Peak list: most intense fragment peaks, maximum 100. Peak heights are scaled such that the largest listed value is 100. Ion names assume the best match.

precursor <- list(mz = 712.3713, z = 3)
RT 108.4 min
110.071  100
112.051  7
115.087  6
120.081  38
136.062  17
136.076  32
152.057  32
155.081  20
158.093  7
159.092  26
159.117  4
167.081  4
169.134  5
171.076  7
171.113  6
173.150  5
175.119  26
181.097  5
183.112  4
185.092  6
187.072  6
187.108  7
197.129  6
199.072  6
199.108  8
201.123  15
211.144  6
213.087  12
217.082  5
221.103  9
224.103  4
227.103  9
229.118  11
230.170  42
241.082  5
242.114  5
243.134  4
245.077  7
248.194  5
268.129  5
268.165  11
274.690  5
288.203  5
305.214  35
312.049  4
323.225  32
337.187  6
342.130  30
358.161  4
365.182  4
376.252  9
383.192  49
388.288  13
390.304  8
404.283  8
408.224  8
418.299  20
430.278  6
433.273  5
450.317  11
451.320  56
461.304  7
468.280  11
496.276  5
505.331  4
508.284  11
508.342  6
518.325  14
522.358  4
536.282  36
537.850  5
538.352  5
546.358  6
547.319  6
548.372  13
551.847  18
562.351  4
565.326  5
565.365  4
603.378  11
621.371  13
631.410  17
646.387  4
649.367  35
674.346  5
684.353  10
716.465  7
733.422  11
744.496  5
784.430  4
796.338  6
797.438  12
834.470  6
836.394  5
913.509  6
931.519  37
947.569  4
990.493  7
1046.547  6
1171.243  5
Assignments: y1 (175.119); y2 (288.203); y5 (547.319); y6 (646.387); y7 (733.422); y8 (834.470); y9 (931.519); y10 (1046.547); b1 (408.224); b2 (536.282); b3 (649.367); b6 (990.493); y1-NH3 (158.093); y9-H2O (913.509); a2 (508.284); a3 (621.371); intact tag (305.214)
Putative peptide: [+304.2071]-CQLPEDVDPTSVTSALR
Est. probability: 99%
Precursor mass error: +0.9 ppm
Share of listed intensity explained: 21%
Organism: Homo sapiens
Measured neutral mass: 2134.092 Da
Residues whose order the peaks leave open: P4-D6, T13-A15

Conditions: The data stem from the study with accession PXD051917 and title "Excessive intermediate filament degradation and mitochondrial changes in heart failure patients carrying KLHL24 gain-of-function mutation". This sample is of Homo sapiens origin. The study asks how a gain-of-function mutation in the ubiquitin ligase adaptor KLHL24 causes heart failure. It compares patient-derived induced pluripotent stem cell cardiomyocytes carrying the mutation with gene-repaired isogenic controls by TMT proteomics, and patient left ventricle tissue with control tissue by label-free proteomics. Protease for the digest: trypsin. Recorded with HCD fragmentation (instrument: Orbitrap Exploris 480).